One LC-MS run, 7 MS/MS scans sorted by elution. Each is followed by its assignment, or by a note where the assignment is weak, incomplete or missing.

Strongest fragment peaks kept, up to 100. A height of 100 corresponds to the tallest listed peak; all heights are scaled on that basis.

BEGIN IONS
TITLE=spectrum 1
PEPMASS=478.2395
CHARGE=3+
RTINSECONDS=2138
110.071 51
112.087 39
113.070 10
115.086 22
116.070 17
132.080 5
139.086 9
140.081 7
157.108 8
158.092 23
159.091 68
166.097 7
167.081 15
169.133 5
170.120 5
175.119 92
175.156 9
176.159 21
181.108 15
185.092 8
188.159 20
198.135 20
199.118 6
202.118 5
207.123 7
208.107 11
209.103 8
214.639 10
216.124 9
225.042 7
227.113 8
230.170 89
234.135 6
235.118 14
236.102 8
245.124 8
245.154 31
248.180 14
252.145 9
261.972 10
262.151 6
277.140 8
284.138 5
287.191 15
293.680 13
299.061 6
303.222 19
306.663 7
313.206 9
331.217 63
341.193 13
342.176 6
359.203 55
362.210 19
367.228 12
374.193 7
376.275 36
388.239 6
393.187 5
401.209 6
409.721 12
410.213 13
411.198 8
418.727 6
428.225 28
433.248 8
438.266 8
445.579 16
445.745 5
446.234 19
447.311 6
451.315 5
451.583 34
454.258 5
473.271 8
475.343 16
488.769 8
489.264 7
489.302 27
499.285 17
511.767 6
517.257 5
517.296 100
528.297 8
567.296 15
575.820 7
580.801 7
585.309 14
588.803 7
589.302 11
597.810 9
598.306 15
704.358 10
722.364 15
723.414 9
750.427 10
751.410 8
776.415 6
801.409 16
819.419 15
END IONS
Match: [TMT6plex]-TWPHRS[Phospho]PSR
Certainty: 99%
Mass error: -0.6 ppm; Order not fixed by the main ion series: P3-H4
Ions assigned: 175.119 = y1+, 262.151 = y2+, 359.203 = y3+, 331.217 = b1+, 517.296 = b2+, 751.410 = b4+, 454.258 = b5++, 157.108 = y1-H2O+, 158.092 = y1-NH3+, 245.124 = y2-NH3+, 341.193 = y3-H2O+, 342.176 = y3-NH3+, 428.225 = y4-H3PO4+, 409.721 = y7-H3PO4++, 499.285 = b2-H2O+, 445.745 = b5-NH3++, 488.769 = b6-H3PO4++, 303.222 = a1+, 489.302 = a2+, 723.414 = a4+, 445.579 = prec-H3PO4+++, 110.071 = imm H, 112.087 = imm R-NH3, 159.091 = imm W, 230.170 = cleaved tag

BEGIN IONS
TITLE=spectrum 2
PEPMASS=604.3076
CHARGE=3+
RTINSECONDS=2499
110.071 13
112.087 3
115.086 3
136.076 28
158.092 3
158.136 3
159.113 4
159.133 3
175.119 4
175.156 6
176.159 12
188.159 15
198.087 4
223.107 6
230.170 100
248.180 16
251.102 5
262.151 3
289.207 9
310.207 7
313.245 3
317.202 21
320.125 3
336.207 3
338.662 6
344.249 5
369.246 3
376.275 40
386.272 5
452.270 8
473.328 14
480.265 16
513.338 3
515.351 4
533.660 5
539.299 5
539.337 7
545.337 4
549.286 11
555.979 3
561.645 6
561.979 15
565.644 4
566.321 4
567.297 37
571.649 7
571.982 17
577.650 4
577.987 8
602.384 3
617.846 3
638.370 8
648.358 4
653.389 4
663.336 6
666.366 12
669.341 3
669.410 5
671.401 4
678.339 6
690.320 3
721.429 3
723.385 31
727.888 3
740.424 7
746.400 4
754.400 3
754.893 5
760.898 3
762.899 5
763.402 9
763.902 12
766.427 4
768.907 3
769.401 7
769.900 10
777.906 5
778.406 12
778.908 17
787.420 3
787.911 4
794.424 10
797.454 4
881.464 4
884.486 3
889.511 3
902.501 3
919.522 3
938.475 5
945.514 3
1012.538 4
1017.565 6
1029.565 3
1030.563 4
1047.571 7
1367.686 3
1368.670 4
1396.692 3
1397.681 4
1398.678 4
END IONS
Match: [TMT6plex]-SYSVGASGSS[Phospho]SRK[TMT6plex]
Certainty: 60%
Not ruled out: [TMT6plex]-SYSVGASGS[Phospho]SSRK[TMT6plex] - 35%
Ions assigned (top candidate): 376.275 = y1+, 310.207 = y3++, 317.202 = b1+, 480.265 = b2+, 567.297 = b3+, 666.366 = b4+, 723.385 = b5+, 794.424 = b6+, 938.475 = b8+, 515.351 = y2-NH3+, 602.384 = y3-NH3+, 919.522 = y7-H3PO4+, 1047.571 = y9-H3PO4+, 549.286 = b3-H2O+, 648.358 = b4-H2O+, 669.341 = b12-H3PO4++, 289.207 = a1+, 452.270 = a2+, 539.299 = a3+, 638.370 = a4+, 766.427 = a6+, 571.649 = prec-H3PO4+++, 112.087 = imm R-NH3, 136.076 = imm Y, 230.170 = cleaved tag

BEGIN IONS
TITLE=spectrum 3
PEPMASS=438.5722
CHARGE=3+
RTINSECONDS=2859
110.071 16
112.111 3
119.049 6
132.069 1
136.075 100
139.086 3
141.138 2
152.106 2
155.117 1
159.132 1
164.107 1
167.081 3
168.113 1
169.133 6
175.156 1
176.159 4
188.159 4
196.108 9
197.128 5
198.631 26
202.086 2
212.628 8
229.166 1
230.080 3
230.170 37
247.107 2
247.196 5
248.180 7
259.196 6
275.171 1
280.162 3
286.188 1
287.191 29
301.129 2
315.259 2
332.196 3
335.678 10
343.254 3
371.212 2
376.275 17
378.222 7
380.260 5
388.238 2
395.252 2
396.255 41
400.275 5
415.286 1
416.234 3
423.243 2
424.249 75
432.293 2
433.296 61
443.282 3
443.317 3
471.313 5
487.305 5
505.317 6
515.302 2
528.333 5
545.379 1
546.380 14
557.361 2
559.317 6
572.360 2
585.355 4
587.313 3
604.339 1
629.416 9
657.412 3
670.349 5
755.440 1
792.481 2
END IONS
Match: [TMT6plex]-GHYT[Phospho]IGK[TMT6plex]
Certainty: 99%
Mass error: +0.1 ppm; Order not fixed by the main ion series: none
Ions assigned: 376.275 = y1+, 433.296 = y2+, 546.380 = y3+, 287.191 = b1+, 424.249 = b2+, 212.628 = b2++, 587.313 = b3+, 415.286 = y2-H2O+, 629.416 = y4-H3PO4+, 792.481 = y5-H3PO4+, 670.349 = b4-H3PO4+, 335.678 = b4-H3PO4++, 259.196 = a1+, 396.255 = a2+, 559.317 = a3+, 301.129 = internal HY, 110.071 = imm H, 136.075 = imm Y, 230.170 = cleaved tag

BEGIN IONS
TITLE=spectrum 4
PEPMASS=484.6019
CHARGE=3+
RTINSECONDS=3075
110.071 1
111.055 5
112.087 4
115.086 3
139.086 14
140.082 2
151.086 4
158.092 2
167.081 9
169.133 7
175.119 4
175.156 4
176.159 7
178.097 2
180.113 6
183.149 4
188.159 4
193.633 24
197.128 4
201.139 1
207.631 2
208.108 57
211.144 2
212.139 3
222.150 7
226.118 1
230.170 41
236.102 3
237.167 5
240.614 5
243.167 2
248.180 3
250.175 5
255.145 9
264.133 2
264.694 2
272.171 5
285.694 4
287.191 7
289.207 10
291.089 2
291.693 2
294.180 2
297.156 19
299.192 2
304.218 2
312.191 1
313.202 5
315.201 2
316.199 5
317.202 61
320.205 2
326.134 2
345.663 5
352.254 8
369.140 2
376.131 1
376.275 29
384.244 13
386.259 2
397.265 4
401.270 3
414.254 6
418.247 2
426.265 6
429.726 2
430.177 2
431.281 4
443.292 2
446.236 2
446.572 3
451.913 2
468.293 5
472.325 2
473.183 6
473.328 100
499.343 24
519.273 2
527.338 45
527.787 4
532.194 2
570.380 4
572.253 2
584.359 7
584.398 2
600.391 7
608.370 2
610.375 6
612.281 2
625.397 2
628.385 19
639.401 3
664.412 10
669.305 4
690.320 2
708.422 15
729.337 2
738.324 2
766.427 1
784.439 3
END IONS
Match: [TMT6plex]-SPITSS[Phospho]PPK[TMT6plex]
Certainty: 95%
Mass error: +0.0 ppm; Order not fixed by the main ion series: S5-S6
Ions assigned: 376.275 = y1+, 473.328 = y2+, 237.167 = y2++, 570.380 = y3+, 285.694 = y3++, 317.202 = b1+, 414.254 = b2+, 527.338 = b3+, 628.385 = b4+, 639.401 = y4-H3PO4+, 320.205 = y4-H3PO4++, 610.375 = b4-H2O+, 784.439 = b6-H3PO4+, 289.207 = a1+, 386.259 = a2+, 499.343 = a3+, 600.391 = a4+, 183.149 = internal PI-CO, 211.144 = internal PI, 294.180 = internal PIT-H2O, 312.191 = internal PIT, 230.170 = cleaved tag

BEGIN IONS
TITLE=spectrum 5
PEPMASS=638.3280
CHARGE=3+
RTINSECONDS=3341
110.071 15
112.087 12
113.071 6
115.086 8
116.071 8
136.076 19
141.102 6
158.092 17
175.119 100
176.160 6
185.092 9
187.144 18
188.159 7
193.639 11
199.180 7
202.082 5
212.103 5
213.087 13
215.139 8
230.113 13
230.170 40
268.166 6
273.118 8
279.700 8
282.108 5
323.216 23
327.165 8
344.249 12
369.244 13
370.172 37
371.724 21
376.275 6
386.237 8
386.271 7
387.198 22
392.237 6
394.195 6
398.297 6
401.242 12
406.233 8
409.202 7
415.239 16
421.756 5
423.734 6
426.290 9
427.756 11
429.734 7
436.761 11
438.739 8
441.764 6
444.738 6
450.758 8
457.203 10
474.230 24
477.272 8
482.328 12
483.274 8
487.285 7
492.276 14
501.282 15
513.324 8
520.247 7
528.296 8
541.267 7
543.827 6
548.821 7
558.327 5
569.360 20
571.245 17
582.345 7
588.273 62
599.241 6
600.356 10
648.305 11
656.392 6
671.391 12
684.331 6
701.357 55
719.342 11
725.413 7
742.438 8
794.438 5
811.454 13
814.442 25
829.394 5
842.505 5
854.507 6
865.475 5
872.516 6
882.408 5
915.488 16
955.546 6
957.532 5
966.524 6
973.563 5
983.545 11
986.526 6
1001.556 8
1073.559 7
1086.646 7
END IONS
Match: [TMT6plex]-RLSSS[Phospho]SATLLNSPDR
Certainty: 80%
Not ruled out: [TMT6plex]-RLSS[Phospho]SSATLLNSPDR - 15%
Ions assigned (top candidate): 175.119 = y1+, 387.198 = y3+, 474.230 = y4+, 588.273 = y5+, 701.357 = y6+, 814.442 = y7+, 915.488 = y8+, 986.526 = y9+, 1073.559 = y10+, 386.271 = b1+, 193.639 = b1++, 158.092 = y1-NH3+, 273.118 = y2-NH3+, 370.172 = y3-NH3+, 457.203 = y4-NH3+, 571.245 = y5-NH3+, 684.331 = y6-NH3+, 482.328 = b2-NH3+, 569.360 = b3-NH3+, 656.392 = b4-NH3+, 742.438 = b5-H3PO4+, 371.724 = b5-H3PO4++, 415.239 = b6-H3PO4++, 450.758 = b7-H3PO4++, 1001.556 = b8-H3PO4+, 501.282 = b8-H3PO4++, 541.267 = b8-H2O++, 671.391 = b11-H3PO4++, 185.092 = internal SP, 187.144 = internal TL-CO, 202.082 = internal NS, 213.087 = internal PD, 215.139 = internal TL, 112.087 = imm R-NH3, 230.170 = cleaved tag

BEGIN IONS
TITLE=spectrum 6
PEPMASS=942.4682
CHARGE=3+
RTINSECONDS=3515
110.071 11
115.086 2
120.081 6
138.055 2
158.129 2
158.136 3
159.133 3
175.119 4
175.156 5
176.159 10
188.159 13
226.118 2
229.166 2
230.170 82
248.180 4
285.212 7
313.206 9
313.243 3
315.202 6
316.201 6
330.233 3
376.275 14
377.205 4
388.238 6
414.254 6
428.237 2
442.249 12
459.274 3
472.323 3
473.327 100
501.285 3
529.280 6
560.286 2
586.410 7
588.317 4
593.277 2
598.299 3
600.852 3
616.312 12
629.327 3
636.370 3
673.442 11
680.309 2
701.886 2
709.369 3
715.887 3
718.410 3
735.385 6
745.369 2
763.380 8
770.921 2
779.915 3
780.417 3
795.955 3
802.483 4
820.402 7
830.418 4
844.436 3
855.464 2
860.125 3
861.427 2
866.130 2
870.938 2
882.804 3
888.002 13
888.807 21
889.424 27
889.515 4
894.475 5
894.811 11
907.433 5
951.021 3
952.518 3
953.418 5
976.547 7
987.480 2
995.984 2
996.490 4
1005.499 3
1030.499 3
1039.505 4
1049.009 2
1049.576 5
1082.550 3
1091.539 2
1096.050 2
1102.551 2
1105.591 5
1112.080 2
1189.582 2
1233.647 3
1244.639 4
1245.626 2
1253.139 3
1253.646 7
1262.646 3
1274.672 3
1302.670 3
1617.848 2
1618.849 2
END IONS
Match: [TMT6plex]-M[Oxidation]ESSFGS[Phospho]PSK[TMT6plex]QESSESLPK[TMT6plex]
Certainty: 98%
Mass error: +0.6 ppm; Order not fixed by the main ion series: E2-S3, F5-S7, P8-S9
Ions assigned: 376.275 = y1+, 473.327 = y2+, 586.410 = y3+, 673.442 = y4+, 802.483 = y5+, 889.515 = y6+, 976.547 = y7+, 1105.591 = y8+, 1233.647 = y9+, 795.955 = y10++, 888.002 = y12++, 377.205 = b1+, 593.277 = b3+, 680.309 = b4+, 951.021 = y14-H3PO4++, 442.249 = b2-CH4SO+, 529.280 = b3-CH4SO+, 616.312 = b4-CH4SO+, 763.380 = b5-CH4SO+, 820.402 = b6-CH4SO+, 953.418 = b7-H3PO4+, 120.081 = imm F, 230.170 = cleaved tag

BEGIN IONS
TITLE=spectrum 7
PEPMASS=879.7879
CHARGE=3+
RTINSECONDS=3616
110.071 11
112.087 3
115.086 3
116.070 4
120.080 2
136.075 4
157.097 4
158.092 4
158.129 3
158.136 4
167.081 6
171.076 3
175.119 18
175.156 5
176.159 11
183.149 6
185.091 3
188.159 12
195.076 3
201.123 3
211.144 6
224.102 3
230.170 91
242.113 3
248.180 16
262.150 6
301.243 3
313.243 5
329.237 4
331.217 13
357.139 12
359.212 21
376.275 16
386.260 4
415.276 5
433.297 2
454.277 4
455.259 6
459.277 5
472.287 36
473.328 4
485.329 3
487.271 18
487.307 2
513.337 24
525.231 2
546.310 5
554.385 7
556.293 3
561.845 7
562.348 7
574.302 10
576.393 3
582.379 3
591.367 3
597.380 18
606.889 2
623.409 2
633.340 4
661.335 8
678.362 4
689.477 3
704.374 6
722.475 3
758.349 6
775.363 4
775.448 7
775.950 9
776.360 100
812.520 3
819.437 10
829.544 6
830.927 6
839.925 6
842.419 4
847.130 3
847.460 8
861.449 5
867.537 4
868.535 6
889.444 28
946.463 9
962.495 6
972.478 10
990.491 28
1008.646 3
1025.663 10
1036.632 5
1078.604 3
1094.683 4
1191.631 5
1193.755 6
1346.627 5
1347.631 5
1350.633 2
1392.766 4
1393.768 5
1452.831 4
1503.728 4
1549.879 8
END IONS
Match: [TMT6plex]-EQSSDLTPSGDVS[Phospho]PVK[TMT6plex]PLSR
Certainty: 99%
Mass error: -1.7 ppm; Order not fixed by the main ion series: P8-D11, V12-S13, P14-V15, P17-L18
Ions assigned: 175.119 = y1+, 262.150 = y2+, 472.287 = y4+, 829.544 = y5+, 415.276 = y5++, 1025.663 = y7+, 513.337 = y7++, 359.212 = b1+, 487.271 = b2+, 574.302 = b3+, 661.335 = b4+, 776.360 = b5+, 889.444 = b6+, 990.491 = b7+, 1346.627 = b11+, 158.092 = y1-NH3+, 454.277 = y4-H2O+, 455.259 = y4-NH3+, 812.520 = y5-NH3+, 1008.646 = y7-NH3+, 1094.683 = y8-H3PO4+, 1193.755 = y9-H3PO4+, 597.380 = y9-H3PO4++, 1452.831 = y12-H3PO4+, 1549.879 = y13-H3PO4+, 775.448 = y13-H3PO4++, 556.293 = b3-H2O+, 758.349 = b5-H2O+, 972.478 = b7-H2O+, 331.217 = a1+, 459.277 = a2+, 546.310 = a3+, 633.340 = a4+, 861.449 = a6+, 962.495 = a7+, 847.130 = prec-H3PO4+++, 157.097 = internal PS-CO, 167.081 = internal PS-H2O, 183.149 = internal PL-CO, 185.091 = internal PS, 201.123 = internal LS, 211.144 = internal PL, 224.102 = internal PSG-H2O, 242.113 = internal PSG, 357.139 = internal PSGD, 554.385 = internal PVK[TMT6plex], 112.087 = imm R-NH3, 230.170 = cleaved tag, 775.950 = y13-H3PO4++ isotope, 847.460 = prec-H3PO4+++ isotope, 1347.631 = b11+ isotope

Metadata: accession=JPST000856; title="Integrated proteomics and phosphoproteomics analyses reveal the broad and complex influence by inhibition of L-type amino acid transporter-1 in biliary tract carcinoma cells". The sample was obtained from Homo sapiens. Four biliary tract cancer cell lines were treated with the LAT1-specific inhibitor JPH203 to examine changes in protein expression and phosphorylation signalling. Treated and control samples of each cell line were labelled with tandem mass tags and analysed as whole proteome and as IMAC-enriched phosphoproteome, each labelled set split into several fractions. Proteins were proteolysed with trypsin. Run on Q Exactive.